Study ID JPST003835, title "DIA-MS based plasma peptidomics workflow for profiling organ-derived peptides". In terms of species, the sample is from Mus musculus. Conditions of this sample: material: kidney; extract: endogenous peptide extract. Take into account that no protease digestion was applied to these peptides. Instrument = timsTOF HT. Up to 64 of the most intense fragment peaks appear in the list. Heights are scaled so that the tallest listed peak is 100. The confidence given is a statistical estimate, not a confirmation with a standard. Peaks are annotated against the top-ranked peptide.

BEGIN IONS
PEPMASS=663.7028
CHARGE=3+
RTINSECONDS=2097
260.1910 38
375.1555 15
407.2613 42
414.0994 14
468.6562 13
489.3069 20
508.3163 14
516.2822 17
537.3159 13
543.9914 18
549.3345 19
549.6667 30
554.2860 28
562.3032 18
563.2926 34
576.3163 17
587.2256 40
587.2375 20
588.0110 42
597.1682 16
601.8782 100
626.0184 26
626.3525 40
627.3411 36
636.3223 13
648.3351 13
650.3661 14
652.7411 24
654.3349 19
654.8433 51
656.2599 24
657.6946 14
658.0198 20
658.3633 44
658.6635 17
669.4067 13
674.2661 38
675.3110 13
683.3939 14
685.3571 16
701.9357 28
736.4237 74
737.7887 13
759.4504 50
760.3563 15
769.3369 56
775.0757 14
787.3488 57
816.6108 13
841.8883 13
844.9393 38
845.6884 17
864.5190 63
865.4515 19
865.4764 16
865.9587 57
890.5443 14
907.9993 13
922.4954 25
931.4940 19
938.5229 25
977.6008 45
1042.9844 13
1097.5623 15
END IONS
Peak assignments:
m/z 407.2613: y3
m/z 489.3069: y8++
m/z 508.3163: y4
m/z 549.3345: y14+++
m/z 549.6667: y14+++ isotope
m/z 554.2860: b10-H2O++
m/z 563.2926: b10++
m/z 587.2256: b5
m/z 601.8782: y10++
m/z 626.0184: y16+++
m/z 626.3525: y16+++ isotope
m/z 627.3411: b11++
m/z 656.2599: b6-H2O
m/z 657.6946: precursor-H2O+++
m/z 658.0198: precursor-NH3+++
m/z 674.2661: b6
m/z 701.9357: y12++
m/z 736.4237: y6
m/z 759.4504: y13++
m/z 769.3369: b7-H2O
m/z 787.3488: b7
m/z 864.5190: y7
m/z 865.4515: b15++
m/z 938.5229: y16++
m/z 977.6008: y8
Peptide call: (ac)-ADDKDSLPKLKDLTFLK
Confidence: 99%
Formula: C90H149N21O29
Precursor error: +1.8 ppm
Matched intensity: 54%
Backbone bonds with an ion: 12 of 16
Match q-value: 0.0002
From protein: Predicted gene, 58354 (Gm58354, A0AAQ4VMW9)
Location: 2-18
Organism: Mus musculus
Neutral mass: 1988.087 Da
Order not fixed by the main ion series: P8-K9, D12-L13, L16-K17